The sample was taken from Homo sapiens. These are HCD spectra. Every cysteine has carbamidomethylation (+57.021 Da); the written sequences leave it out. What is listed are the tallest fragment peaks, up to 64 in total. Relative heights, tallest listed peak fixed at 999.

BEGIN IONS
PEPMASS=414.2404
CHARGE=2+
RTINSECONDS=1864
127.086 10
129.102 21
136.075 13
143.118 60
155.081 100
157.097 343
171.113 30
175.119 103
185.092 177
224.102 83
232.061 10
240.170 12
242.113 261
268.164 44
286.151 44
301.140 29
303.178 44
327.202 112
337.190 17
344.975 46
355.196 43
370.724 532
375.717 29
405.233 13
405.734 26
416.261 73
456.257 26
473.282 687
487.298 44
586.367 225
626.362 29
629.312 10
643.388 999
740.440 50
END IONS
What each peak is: y(1) +R = 175.119 | y(2) +Q = 303.178 | y(3) +L = 416.261 | y(4) +G = 473.282 | y(5) +L = 586.367 | y(6) +G = 643.388 | y(7) +P = 740.440 | y(7)++ = 370.724 | b(2) +SP = 185.092 | b(3) +G = 242.113 | b(4) +L = 355.196 | y(2)-NH3 = 286.151 | y(4)-NH3 = 456.257 | y(6)-NH3 = 626.362 | b(3)-H2O = 224.102 | b(4)-H2O = 337.190 | a(2) = 157.097 | a(4) = 327.202 | prec-H2O++ = 405.233 | int PG-CO = 127.086 | int GL-CO = 143.118 | int PG = 155.081 | int GL = 171.113 | int PGL = 268.164
Suggested sequence: SPGLGLQR - 99%
Mods: none
Organism: Homo sapiens
Residues whose order the peaks leave open: none